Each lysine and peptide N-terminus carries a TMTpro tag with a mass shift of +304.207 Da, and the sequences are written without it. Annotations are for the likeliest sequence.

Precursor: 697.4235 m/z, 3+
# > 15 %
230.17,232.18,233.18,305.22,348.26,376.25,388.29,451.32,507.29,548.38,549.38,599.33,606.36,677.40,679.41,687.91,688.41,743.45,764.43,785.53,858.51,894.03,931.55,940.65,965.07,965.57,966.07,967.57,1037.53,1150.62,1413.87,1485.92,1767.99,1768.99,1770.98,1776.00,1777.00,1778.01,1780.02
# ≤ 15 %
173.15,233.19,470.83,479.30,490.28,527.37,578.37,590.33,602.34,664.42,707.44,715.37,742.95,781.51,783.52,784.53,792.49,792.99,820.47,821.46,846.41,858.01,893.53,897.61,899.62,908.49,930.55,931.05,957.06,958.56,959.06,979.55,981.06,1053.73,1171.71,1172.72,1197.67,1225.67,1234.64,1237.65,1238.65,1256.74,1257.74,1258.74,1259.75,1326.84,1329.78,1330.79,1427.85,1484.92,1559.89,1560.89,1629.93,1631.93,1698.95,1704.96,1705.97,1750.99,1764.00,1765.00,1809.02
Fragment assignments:
451.32 y1+
940.65 y3+
470.83 y3++
1053.73 y4+
527.37 y4++
1326.84 y7+
1413.87 y8+
707.44 y8++
742.95 y9++
792.49 y10++
858.01 y11++
376.25 b1+
507.29 b2+
606.36 b3+
677.40 b4+
764.43 b5+
821.46 b6+
908.49 b7+
1037.53 b8+
1150.62 b9+
820.47 b11++
348.26 a1+
479.30 a2+
578.37 a3+
305.22 intact tag
792.99 y10++ 13C
858.51 y11++ 13C
Candidate: AMVASGSELGKK [99%]
PTMs: only the fixed ones | Elemental formula: C73[13C]21H163N17[15N]6O26S | Monoisotopic mass: 2089.2387 Da | Precursor error: +4.8 ppm | Cleavages seen: 10 of 11 | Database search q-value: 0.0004 | Taxon: Mus musculus

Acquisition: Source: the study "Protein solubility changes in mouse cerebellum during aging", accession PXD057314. The sample was obtained from Mus musculus. Sample details: run type: fraction series; material: cerebellum; fraction: 20. The enzyme used for digestion was trypsin. Acquired on Orbitrap Exploris 480 with HCD.